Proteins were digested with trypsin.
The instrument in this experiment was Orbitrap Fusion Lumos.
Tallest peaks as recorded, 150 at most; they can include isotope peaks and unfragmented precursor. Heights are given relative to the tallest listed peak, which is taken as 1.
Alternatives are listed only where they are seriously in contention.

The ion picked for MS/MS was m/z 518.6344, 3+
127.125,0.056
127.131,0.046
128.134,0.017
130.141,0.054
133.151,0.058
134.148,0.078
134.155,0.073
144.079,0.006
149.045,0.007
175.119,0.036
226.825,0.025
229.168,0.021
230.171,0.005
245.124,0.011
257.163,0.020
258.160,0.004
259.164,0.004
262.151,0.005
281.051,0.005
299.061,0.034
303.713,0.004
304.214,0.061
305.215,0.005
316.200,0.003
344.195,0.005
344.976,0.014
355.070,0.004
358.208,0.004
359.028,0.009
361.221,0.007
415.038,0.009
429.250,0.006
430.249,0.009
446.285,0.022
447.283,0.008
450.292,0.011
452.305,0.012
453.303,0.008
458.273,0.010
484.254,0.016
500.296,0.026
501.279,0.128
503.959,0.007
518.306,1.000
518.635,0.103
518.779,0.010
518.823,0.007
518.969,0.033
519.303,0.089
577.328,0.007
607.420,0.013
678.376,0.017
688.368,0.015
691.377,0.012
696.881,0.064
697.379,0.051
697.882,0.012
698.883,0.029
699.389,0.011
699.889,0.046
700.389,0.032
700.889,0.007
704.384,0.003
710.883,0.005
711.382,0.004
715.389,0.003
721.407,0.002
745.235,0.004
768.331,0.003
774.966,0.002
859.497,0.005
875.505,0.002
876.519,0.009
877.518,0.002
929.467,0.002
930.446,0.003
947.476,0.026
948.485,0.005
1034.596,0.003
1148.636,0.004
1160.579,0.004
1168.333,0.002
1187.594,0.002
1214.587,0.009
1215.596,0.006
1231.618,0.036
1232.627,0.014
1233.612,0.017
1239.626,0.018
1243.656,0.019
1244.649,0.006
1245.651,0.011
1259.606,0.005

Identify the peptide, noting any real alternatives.
  [TMTpro]-TNGTPGDK[TMTpro]R 0.99

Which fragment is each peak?
reporter ion (127.125) | reporter ion (127.131) | reporter ion (128.134) | reporter ion (130.141) | reporter ion (133.151) | reporter ion (134.148) | reporter ion (134.155) | y1 (175.119) | y2^2+ (304.214) | cleaved tag (305.215) | y5-NH3^2+ (430.249) | precursor^3+ (518.635) | precursor^3+ iso1 (518.969) | b3 (577.328) | y2 (607.420) | b4 (678.376) | y5-NH3 (859.497) | y5 (876.519) | y5 iso1 (877.518) | b7-H2O (929.467) | b7-NH3 (930.446) | b7 (947.476) | b7 iso1 (948.485) | y7 (1034.596) | y8 (1148.636)

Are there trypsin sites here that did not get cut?
It contains 1, located after K8.

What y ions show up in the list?
y1, y2, y5, y7 and y8.

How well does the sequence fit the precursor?
Calculated m/z 518.6346 implies an error of -0.3 ppm.